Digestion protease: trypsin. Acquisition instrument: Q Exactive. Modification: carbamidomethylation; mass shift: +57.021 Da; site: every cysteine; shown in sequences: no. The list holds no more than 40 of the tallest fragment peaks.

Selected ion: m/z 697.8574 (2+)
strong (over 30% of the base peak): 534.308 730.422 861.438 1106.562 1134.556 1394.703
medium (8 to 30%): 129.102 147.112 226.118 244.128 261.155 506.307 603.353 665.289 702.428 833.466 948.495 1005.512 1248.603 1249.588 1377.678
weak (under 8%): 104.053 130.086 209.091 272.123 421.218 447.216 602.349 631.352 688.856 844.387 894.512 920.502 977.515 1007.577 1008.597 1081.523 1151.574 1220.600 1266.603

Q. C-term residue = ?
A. Lysine, i.e. K.

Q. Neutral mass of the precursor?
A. 1393.700 Da, where the mass equals 2 times (m/z − 1.00728).

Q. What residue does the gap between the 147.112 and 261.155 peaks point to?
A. That is a gap of 114.043, so it matches asparagine (N) (residue mass 114.043).

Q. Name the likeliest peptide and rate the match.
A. RTYIPVMSGENK
Posterior probability: 0.99
Other candidates: none found

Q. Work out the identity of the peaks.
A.
- 147.112: y1
- 261.155: y2
- 447.216: y4
- 665.289: y6
- 421.218: b3
- 631.352: b5
- 730.422: b6
- 948.495: b8
- 1005.512: b9
- 1134.556: b10
- 1248.603: b11
- 129.102: y1-H2O
- 130.086: y1-NH3
- 244.128: y2-NH3
- 844.387: y8-NH3
- 1220.600: y11-H2O
- 702.428: a6
- 920.502: a8
- 977.515: a9
- 1106.562: a10
- 688.856: precursor-H2O^2
- 1394.703: precursor
- 104.053: immonium M

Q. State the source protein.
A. Titin (Ttn, A2ASS6), residues 16313 to 16324.